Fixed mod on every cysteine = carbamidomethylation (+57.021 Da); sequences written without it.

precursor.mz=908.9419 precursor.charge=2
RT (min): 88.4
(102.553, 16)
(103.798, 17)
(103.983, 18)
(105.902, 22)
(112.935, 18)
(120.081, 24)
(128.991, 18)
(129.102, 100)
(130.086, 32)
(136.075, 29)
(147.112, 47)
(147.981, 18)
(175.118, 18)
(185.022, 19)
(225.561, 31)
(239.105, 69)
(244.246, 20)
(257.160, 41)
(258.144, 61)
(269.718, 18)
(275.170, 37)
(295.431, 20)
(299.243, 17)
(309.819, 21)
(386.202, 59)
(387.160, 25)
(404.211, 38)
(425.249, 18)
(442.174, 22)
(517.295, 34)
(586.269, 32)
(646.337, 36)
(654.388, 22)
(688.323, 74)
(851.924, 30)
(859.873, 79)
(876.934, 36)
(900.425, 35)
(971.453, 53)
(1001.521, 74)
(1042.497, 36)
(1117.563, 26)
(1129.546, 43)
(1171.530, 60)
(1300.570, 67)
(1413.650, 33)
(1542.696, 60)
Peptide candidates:
#1 DRDLSTPWAEEIEQK (prob. 0.99)
Mods: none
Chemical formula: C78H121N21O29
Error: +2.9 ppm
Intensity explained: 58%
Backbone bonds with an ion: 9 of 14
Observed mass: 1815.869 Da
Residues whose order the peaks leave open: D1-D3, L4-T6, P7-W8
What each peak is: y1 +K = 147.112 | y2 +Q = 275.170 | y3 +E = 404.211 | y4 +I = 517.295 | y5 +E = 646.337 | y9 = 1129.546 | b3 +DRD = 387.160 | b6 +LST = 688.323 | b8 +PW = 971.453 | b9 +A = 1042.497 | b10 +E = 1171.530 | b10^2 = 586.269 | b11 +E = 1300.570 | b12 +I = 1413.650 | b13 +E = 1542.696 | y1-H2O = 129.102 | y1-NH3 = 130.086 | y2-H2O = 257.160 | y2-NH3 = 258.144 | y3-H2O = 386.202 | precursor-NH3^2 = 900.425

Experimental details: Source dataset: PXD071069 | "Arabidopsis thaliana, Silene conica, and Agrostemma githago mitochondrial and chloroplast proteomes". Sample conditions: organism: Arabidopsis thaliana; strain: Col-0; material: purified chloroplasts from rosette leaves; time: about 9 weeks after sowing; medium: potting mix, short day (10 h light); extract: PreOmics iST lysis, S-trap tryptic digest. Proteins were proteolysed with trypsin. Acquired on Q Exactive HF with HCD.